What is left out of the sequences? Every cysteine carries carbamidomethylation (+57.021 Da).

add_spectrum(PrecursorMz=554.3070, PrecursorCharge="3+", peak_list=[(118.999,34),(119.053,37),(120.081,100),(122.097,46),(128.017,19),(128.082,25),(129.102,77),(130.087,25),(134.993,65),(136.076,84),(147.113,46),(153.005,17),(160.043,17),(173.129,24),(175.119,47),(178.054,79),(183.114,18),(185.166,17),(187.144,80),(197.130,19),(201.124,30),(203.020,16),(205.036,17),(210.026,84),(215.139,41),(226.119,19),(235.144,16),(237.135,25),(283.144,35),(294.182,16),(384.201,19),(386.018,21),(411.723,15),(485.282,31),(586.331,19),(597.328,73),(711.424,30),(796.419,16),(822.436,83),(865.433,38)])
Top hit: TIVHFLQPQSISYK (fairly high, 90%)
Modified residues: none
From protein: Putative Xaa-Pro aminopeptidase FRA1 (FRA1, Q07825)
Taxon: Saccharomyces cerevisiae
Peak identities: imm F (120.081); imm Y (136.076); y7+ (822.436); a2+ (187.144); y1-H2O+ (129.102); y5+ (597.328); y1+ (147.113); b2+ (215.139); b6+ (711.424); y1-NH3+ (130.087); b2-H2O+ (197.130); int VHF (384.201); y7++ (411.723)

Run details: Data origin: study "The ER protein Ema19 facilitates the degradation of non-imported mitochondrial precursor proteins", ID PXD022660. Species in the dataset: Chlamydomonas reinhardtii and Saccharomyces cerevisiae. Yeast grown in full glucose medium, glass-bead lysis, GFP-Trap pull-down, on-bead trypsin digest, C18 stage tips; 30 cm C18 column, 90 min gradient, Q Exactive HF, data-dependent top15 HCD. Experimental condition: material: cell lysate; medium: full medium with 2% glucose; extract: GFP-Trap co-immunoprecipitation, on-bead tryptic digest. Digestion protease: trypsin. Tandem mass spectra were obtained on Q Exactive HF. The software merged each recognised isotope cluster into one peak at charge 1.